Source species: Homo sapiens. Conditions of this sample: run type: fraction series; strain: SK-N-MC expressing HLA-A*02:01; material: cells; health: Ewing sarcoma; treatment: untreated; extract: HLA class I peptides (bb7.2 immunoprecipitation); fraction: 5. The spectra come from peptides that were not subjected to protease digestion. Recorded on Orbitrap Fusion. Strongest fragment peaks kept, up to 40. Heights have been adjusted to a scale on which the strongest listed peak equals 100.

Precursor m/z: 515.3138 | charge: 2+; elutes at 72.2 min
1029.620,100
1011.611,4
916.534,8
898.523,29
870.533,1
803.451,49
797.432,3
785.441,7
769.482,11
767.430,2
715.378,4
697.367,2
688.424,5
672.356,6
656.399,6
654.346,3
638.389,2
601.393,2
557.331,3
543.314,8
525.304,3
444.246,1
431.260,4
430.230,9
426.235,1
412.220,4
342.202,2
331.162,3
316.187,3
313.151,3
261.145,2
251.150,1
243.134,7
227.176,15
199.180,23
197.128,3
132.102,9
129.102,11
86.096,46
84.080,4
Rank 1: LLDSKVIEI, firm
PTMs: none | Formula: C47H84N10O15 | Calculated mass: 1028.6118 Da | Explained intensity: 85% | Cleavages seen: 8 of 8 | From protein: Rho GTPase-activating protein 7 (DLC1, Q96QB1) | Protein positions: 1396-1404 | Protein's organism: Homo sapiens | Neutral mass: 1028.613 Da | Residues whose order the peaks leave open: none
Marked peaks: 84.080 = imm K-17, 86.096 = imm L/I, 132.102 = y1, 199.180 = a2, 227.176 = b2, 243.134 = y2-18, 261.145 = y2, 313.151 = int. DSK-18, 331.162 = int. DSK, 342.202 = b3, 430.230 = int. DSKV, 444.246 = int. LDSK, 557.331 = b5, 601.393 = y5, 638.389 = b6-18, 656.399 = b6, 688.424 = y6, 769.482 = b7, 785.441 = y7-18, 803.451 = y7, 870.533 = a8, 898.523 = b8, 916.534 = y8, 1029.620 = precursor